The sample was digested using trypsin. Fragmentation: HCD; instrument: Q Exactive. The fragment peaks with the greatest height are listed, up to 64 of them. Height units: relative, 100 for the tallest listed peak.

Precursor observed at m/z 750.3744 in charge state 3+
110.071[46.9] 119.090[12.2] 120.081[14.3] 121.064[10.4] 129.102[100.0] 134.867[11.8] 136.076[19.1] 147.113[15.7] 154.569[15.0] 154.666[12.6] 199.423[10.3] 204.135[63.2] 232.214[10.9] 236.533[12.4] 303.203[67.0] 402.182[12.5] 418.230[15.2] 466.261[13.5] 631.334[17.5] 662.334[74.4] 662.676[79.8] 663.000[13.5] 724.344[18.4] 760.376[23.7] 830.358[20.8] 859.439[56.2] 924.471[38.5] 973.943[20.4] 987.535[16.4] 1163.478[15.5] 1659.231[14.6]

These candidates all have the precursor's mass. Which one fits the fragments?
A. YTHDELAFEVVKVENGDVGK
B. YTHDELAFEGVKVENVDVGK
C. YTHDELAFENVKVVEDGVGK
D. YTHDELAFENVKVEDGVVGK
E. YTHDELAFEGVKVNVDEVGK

Answer: B (YTHDELAFEGVKVENVDVGK).

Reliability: 99%
Peak labels: y1 = 147.113 | y2 = 204.135 | y3 = 303.203 | y4 = 418.230 | y6 = 631.334 | y7 = 760.376 | y8 = 859.439 | y9 = 987.535 | y17++ = 924.471 | y18+++ = 662.334 | b3 = 402.182 | b7 = 830.358 | b10 = 1163.478 | b17++ = 973.943 | y1-H2O = 129.102 | imm. H = 110.071 | imm. F = 120.081 | imm. Y = 136.076